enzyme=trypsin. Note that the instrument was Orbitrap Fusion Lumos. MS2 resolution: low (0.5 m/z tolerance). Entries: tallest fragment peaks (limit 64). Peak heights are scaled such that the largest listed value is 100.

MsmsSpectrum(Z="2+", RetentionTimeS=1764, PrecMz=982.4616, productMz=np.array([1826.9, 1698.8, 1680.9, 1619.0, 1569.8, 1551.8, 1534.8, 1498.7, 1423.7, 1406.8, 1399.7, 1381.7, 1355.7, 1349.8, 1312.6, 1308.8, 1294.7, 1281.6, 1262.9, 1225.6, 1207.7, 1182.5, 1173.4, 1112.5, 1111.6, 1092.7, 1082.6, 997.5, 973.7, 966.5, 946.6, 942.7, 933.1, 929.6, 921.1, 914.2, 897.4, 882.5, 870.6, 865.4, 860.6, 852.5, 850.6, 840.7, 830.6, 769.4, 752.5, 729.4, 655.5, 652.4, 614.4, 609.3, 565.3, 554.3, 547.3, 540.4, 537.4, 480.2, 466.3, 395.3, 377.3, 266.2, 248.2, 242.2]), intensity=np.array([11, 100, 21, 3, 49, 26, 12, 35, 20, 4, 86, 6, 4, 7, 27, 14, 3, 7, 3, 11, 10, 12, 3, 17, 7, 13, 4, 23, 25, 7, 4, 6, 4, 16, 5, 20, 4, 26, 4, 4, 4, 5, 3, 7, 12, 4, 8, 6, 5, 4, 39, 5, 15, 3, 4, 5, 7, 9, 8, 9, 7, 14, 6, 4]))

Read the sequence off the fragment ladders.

The uncharged mass of the precursor at m/z 982.4616 (2+) is 1962.909 Da.

Beginning at water plus a proton (19.018), read the y ions from the C-terminus:
y? 480.2: +461.2 = a gap of unknown composition
y? 609.3: +129.1 = E
y? 769.4: +160.1 = C(+57.02)
y? 882.5: +113.1 = L/I
y? 997.5: +115.0 = D
y? 1112.5: +115.0 = D
y? 1225.6: +113.1 = L/I
y? 1312.6: +87.0 = S
y? 1399.7: +87.1 = S
y? 1498.7: +99.0 = V
y? 1569.8: +71.1 = A
y? 1698.8: +129.0 = E
y? 1826.9: +128.1 = K/Q
Gap from the last y ion to MH+: 137.0 = H

b ions read from the N-terminal end; the starting point is a proton (1.007):
b2 266.2: +265.2 = tentatively H + K/Q, order unknown
b3 395.3: +129.1 = E
b4 466.3: +71.0 = A
b5 565.3: +99.0 = V
b6 652.4: +87.1 = S
b8 852.5: +200.1 = tentatively A + E, or L/I + S, or T + V, order unknown
b10 1082.6: +230.1 = tentatively D + D, or E + T, or M + V, order unknown
b12 1355.7: +273.1 = tentatively C(+57.02) + L/I, or S + W, order unknown

Reading, N- to C-terminus: H(K/Q)EAVSSLDDLC[+57.0215]E[gap 461.2] (unresolved stretches are given as masses). L stands for leucine or isoleucine, which have the same mass.

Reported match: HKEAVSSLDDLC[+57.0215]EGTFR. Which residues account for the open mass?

461.2: GTFR, 461.239 by calculation
Peptide mass: 1962.911 Da (calculated).

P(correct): 0.99
Assignments: 248.2 = b2-18, 266.2 = b2, 377.3 = b3-18, 395.3 = b3, 466.3 = b4, 480.2 = y4, 537.4 = a5, 547.3 = b5-18, 565.3 = b5, 609.3 = y5, 652.4 = b6, 769.4 = y6, 852.5 = b8, 865.4 = y7-17, 882.5 = y7, 914.2 = y16(2+), 973.7 = parent-18(2+), 997.5 = y8, 1082.6 = b10, 1112.5 = y9, 1207.7 = y10-18, 1225.6 = y10, 1294.7 = y11-18, 1312.6 = y11, 1355.7 = b12, 1381.7 = y12-18, 1399.7 = y12, 1498.7 = y13, 1551.8 = y14-18, 1569.8 = y14, 1680.9 = y15-18, 1698.8 = y15, 1826.9 = y16